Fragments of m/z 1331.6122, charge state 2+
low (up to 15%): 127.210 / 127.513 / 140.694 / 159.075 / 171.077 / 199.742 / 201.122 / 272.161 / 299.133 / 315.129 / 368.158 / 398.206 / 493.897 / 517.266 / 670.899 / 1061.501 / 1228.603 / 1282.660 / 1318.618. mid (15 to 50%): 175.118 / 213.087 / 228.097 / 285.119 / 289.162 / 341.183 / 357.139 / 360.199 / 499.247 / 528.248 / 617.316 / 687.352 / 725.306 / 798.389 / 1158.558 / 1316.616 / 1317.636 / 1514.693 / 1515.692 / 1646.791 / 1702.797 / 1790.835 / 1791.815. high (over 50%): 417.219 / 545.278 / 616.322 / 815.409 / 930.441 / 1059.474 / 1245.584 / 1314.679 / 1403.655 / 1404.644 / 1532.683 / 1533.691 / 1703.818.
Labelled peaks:
mz,ion
175.118,y1 +R
289.162,y3 +GG
360.199,y4 +A
417.219,y5 +G
545.278,y6 +Q
616.322,y7 +A
687.352,y8 +A
815.409,y9 +Q
930.441,y10 +D
1059.474,y11 +E
1158.558,y12 +V
1245.584,y13 +S
1316.616,y14 +A
1403.655,y15 +S
1532.683,y16 +E
1702.797,y18 +GI
159.075,b2 +SA
272.161,b3 +L
517.266,b6 +SSA
528.248,y6-NH3
798.389,y9-NH3
1514.693,y16-H2O
1515.692,y16-NH3
341.183,b4-H2O
499.247,b6-H2O
201.122,int. LS
213.087,int. PD
315.129,int. DQA
357.139,int. SGPD
1533.691,y16 M+1
Candidate: SALSSASGPDSGIESASVEDQAAQGAGGR
Assignment confidence: high
Calculated mass: 2661.2114 Da
Mass error: -0.6 ppm
Intensity explained: 67%
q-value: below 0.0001
Stretches of unproven order: S1-A2, S4-A6, S7-S11, G12-I13

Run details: Protease: trypsin. Which instrument and fragmentation? Orbitrap Fusion Lumos and HCD.